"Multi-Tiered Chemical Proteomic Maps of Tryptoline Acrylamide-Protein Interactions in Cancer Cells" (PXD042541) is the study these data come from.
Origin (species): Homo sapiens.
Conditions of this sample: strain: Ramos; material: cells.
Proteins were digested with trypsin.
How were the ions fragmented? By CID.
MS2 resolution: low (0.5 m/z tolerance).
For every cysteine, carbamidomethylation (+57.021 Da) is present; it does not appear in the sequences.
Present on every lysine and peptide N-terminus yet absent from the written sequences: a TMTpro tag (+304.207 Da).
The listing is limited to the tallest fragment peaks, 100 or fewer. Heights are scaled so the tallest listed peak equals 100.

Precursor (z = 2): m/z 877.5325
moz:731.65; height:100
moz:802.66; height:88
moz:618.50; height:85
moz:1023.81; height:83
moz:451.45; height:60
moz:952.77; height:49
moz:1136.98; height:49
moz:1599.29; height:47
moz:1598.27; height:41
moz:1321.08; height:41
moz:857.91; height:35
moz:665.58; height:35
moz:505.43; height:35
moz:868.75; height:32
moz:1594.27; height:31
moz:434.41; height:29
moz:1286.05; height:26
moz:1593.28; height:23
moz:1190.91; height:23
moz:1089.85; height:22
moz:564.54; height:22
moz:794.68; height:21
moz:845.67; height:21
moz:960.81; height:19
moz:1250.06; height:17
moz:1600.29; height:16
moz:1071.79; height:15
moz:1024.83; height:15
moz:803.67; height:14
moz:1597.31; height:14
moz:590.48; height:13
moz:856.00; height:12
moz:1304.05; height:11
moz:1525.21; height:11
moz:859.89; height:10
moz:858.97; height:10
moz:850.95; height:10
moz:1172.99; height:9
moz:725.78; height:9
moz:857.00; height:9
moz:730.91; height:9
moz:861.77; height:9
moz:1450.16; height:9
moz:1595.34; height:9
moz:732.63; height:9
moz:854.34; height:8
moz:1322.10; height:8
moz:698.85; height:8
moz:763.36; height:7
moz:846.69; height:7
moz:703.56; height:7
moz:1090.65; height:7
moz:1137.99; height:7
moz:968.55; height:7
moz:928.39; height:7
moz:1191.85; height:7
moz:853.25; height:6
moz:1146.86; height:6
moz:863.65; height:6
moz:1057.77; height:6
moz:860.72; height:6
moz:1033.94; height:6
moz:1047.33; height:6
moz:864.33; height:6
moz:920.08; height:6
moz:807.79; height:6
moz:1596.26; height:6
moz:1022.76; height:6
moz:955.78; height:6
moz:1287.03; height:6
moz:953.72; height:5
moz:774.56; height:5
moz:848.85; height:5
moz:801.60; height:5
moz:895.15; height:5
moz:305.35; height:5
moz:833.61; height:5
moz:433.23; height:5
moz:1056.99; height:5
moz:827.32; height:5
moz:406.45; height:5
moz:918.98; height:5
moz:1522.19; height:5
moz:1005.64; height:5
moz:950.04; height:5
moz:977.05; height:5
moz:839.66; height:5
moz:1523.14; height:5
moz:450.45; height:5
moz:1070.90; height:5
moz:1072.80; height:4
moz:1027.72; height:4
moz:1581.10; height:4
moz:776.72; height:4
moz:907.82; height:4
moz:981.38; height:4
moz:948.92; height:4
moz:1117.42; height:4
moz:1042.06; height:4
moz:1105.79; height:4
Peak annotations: a_1 406.45, b_1 434.41, y_1 451.45, b_2 505.43, y_2 564.54, a_3 590.48, b_3 618.50, y_3 665.58, a_4 703.56, b_4 731.65, b_4 isotope 732.63, y_4-H2O 776.72, y_4 794.68, b_5 802.66, b_5 isotope 803.67, a_6 845.67, y_5-H2O 863.65, precursor-H2O 2+ 868.75, y_6 952.77, y_6 isotope 953.72, b_7 960.81, y_7 1023.81, y_7 isotope 1024.83, b_8-H2O 1071.79, b_8-H2O isotope 1072.80, b_8 1089.85, b_8 isotope 1090.65, y_8 1136.98, y_8 isotope 1137.99, b_9 1190.91, b_9 isotope 1191.85, y_9 1250.06, b_10 or y_10-NH3 1304.05, y_10 1321.08, y_10 isotope 1322.10
Possible sequences:
  EALIAASETLK | confident, 99%
PTMs: only the fixed ones
Elemental formula: C66[13C]14H138N14[15N]4O24
Calculated mass: 1753.0482 Da
Backbone bonds with an ion: 9 of 10
From protein: Structural maintenance of chromosomes protein 4 (SMC4, Q9NTJ3)
Position in protein: 525-535
Species: Homo sapiens
Residues the ladder does not order: A6-S7